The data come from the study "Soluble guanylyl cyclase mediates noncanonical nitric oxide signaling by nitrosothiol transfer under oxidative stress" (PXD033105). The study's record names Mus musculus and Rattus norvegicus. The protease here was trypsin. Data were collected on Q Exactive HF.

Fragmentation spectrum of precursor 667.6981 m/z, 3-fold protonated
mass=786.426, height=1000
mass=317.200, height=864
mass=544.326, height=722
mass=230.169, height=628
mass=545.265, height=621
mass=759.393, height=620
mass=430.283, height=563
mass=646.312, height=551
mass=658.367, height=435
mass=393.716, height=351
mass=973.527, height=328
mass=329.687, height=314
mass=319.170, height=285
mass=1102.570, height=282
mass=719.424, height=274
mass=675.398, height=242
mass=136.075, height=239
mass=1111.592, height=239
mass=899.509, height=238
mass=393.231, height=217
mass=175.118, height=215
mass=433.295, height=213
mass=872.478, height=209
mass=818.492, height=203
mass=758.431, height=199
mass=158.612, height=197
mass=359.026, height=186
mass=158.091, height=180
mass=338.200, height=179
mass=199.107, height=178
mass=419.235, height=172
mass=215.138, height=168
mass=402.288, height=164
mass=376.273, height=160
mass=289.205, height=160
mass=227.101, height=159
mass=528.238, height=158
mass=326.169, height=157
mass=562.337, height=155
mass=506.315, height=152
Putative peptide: [TMT6plex]-SLNNQIETLLTPEGSR - almost certain, 99%
Cleavages seen: 13 of 15 | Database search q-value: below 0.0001
What each peak is:
mass=786.426, height=1000 "b5"
mass=317.200, height=864 "b1"
mass=544.326, height=722 "b3"
mass=230.169, height=628 "intact tag"
mass=545.265, height=621 "y5"
mass=759.393, height=620 "y7"
mass=430.283, height=563 "b2"
mass=646.312, height=551 "y6"
mass=658.367, height=435 "b4"
mass=393.716, height=351 "?"
mass=973.527, height=328 "y9"
mass=329.687, height=314 "?"
mass=319.170, height=285 "y3"
mass=1102.570, height=282 "y10"
mass=719.424, height=274 "?"
mass=675.398, height=242 "?"
mass=136.075, height=239 "?"
mass=1111.592, height=239 "b8-H2O"
mass=899.509, height=238 "b6"
mass=393.231, height=217 "?"
mass=175.118, height=215 "y1"
mass=433.295, height=213 "?"
mass=872.478, height=209 "y8"
mass=818.492, height=203 "?"
mass=758.431, height=199 "a5"
mass=158.612, height=197 "?"
mass=359.026, height=186 "?"
mass=158.091, height=180 "y1-NH3"
mass=338.200, height=179 "?"
mass=199.107, height=178 "internal-TP"
mass=419.235, height=172 "?"
mass=215.138, height=168 "internal-TL"
mass=402.288, height=164 "a2"
mass=376.273, height=160 "?"
mass=289.205, height=160 "a1"
mass=227.101, height=159 "internal-PE"
mass=528.238, height=158 "y5-NH3"
mass=326.169, height=157 "?"
mass=562.337, height=155 "?"
mass=506.315, height=152 "?"